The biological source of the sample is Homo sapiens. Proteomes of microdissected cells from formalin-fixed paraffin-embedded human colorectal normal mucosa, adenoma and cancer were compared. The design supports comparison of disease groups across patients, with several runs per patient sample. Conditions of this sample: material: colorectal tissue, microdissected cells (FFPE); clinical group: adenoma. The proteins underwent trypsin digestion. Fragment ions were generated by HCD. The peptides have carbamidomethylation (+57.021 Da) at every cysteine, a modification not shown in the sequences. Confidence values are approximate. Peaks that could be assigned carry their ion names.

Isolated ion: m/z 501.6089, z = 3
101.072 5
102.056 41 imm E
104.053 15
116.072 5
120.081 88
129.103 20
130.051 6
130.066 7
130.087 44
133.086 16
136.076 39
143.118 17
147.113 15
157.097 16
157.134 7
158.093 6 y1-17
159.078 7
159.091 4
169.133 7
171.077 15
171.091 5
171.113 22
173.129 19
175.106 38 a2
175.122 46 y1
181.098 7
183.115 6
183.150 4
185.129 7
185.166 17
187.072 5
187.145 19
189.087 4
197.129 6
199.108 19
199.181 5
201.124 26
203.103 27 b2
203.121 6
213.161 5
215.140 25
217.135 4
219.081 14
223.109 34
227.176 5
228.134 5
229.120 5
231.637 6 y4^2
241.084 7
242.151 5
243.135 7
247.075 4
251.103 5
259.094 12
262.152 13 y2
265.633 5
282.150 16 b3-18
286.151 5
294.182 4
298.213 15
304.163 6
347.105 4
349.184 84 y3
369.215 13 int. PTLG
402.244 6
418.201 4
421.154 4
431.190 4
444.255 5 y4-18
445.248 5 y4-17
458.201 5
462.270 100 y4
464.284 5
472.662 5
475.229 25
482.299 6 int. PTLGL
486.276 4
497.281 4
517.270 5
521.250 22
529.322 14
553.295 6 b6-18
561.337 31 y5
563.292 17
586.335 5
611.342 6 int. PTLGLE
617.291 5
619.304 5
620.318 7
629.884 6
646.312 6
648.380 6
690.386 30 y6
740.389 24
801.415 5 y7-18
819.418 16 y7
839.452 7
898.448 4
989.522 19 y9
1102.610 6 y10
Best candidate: TTPTLGLEEVLSSR [near certain]
Modified residues: none
Formula: C64H111N17O24
Calculated monoisotopic mass: 1501.7988 Da
Precursor mass error: +4.0 ppm
Residues the ladder does not order: P3-T4, G6-L7